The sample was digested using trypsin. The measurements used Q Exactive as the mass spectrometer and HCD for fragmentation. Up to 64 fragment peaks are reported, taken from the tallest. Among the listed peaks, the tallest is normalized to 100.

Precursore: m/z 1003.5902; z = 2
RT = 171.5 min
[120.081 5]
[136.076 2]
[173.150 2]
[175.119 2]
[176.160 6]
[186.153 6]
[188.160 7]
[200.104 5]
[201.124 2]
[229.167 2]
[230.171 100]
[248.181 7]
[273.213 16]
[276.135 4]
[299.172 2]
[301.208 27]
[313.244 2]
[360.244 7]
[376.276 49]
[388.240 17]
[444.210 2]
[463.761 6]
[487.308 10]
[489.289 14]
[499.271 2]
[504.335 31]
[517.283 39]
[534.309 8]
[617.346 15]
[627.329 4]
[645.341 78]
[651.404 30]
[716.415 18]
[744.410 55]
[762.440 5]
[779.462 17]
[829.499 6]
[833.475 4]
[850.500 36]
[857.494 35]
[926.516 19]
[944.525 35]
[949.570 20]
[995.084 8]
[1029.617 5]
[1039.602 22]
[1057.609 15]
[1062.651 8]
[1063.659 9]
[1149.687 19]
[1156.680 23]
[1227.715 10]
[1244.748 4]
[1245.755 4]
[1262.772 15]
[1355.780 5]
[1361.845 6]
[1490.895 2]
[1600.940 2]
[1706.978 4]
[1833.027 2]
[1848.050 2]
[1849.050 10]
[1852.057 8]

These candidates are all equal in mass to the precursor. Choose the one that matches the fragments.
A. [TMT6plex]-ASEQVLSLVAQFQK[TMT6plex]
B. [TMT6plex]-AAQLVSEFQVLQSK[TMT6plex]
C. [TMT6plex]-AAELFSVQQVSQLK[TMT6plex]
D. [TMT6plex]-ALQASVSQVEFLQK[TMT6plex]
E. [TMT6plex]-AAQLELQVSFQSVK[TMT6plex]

Answer A: [TMT6plex]-ASEQVLSLVAQFQK[TMT6plex]. Matched b and y ions per candidate: 21 for A, 2 for B, 3 for C, 3 for D and 2 for E.

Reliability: secure, 99%
Annotated peaks: 376.276: y(1); 504.335: y(2); 651.404: y(3); 779.462: y(4); 850.500: y(5); 949.570: y(6); 1062.651: y(7); 1149.687: y(8); 1262.772: y(9); 1361.845: y(10); 301.208: b(1); 388.240: b(2); 517.283: b(3); 645.341: b(4); 744.410: b(5); 857.494: b(6); 944.525: b(7); 1057.609: b(8); 1156.680: b(9); 1227.715: b(10); 1355.780: b(11); 487.308: y(2)-NH3; 762.440: y(4)-NH3; 833.475: y(5)-NH3; 1244.748: y(9)-H2O; 1600.940: y(12)-H2O; 499.271: b(3)-H2O; 627.329: b(4)-H2O; 926.516: b(7)-H2O; 1039.602: b(8)-H2O; 273.213: a(1); 360.244: a(2); 489.289: a(3); 617.346: a(4); 716.415: a(5); 829.499: a(6); 1029.617: a(8); 995.084: p-NH3(2+); 200.104: int. AQ; 201.124: int. LS; 276.135: int. QF; 299.172: int. VAQ; 444.210: int. SEQV; 120.081: imm. F; 230.171: whole tag; 1063.659: y(7) iso1; 1245.755: y(9)-H2O iso1